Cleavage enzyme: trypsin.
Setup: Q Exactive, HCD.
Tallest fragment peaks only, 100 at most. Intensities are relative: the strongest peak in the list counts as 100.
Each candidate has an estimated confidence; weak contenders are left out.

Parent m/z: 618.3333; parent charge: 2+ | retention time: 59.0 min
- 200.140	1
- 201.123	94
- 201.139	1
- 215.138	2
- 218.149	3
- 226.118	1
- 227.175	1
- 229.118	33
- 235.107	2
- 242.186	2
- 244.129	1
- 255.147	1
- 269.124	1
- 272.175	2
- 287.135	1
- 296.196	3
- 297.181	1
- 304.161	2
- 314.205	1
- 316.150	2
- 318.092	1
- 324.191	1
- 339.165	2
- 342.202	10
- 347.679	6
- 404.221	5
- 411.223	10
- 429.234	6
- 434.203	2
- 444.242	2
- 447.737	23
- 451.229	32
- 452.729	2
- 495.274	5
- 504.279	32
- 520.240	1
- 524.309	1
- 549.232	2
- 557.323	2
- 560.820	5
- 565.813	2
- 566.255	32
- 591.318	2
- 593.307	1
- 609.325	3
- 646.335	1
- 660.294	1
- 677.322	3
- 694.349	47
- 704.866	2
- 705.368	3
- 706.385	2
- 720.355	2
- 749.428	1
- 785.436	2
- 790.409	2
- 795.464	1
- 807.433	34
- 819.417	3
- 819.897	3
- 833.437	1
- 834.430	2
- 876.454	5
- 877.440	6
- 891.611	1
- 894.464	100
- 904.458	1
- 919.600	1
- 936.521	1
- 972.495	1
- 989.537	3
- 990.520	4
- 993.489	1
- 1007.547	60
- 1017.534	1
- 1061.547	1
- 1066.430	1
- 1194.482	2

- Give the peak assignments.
  304.16 = y2 +ER | 451.23 = y3 +F | 566.26 = y4 +D | 694.35 = y5 +K | 347.68 = y5^2 | 807.43 = y6 +L | 404.22 = y6^2 | 894.46 = y7 +S | 447.74 = y7^2 | 1007.55 = y8 +L | 504.28 = y8^2 | 560.82 = y9^2 +I | 229.12 = b2 +DI | 342.20 = b3 +L | 429.23 = b4 +S | 785.44 = b7 +LKD | 1061.55 = b9 +FE | 287.14 = y2-17 | 434.20 = y3-17 | 549.23 = y4-17 | 677.32 = y5-17 | 339.17 = y5-17^2 | 790.41 = y6-17 | 876.45 = y7-18 | 877.44 = y7-17 | 989.54 = y8-18 | 990.52 = y8-17 | 495.27 = y8-18^2 | 324.19 = b3-18 | 411.22 = b4-18 | 524.31 = b5-18 | 201.12 = a2 | 314.21 = a3 | 609.33 = precursor-18^2 | 227.18 = internal-IL | 242.19 = internal-LK | 244.13 = internal-KD | 444.24 = internal-SLKD | 520.24 = internal-KDFE

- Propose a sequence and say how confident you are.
  DILSLKDFER
Certainty: 99%

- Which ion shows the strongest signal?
  m/z 894.464 is identified as y7, representing the last 7 residues (SLKDFER), charge 1+.

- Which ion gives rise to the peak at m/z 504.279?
  Peak at m/z 504.279, assigned y8^2: the last 8 residues (LSLKDFER), charge 2+.

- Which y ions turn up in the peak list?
  y2, y3, y4, y5, y6, y7, y8 and y9.

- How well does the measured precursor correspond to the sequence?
  Referenced to the computed m/z of 618.3352, the error is -3.0 ppm.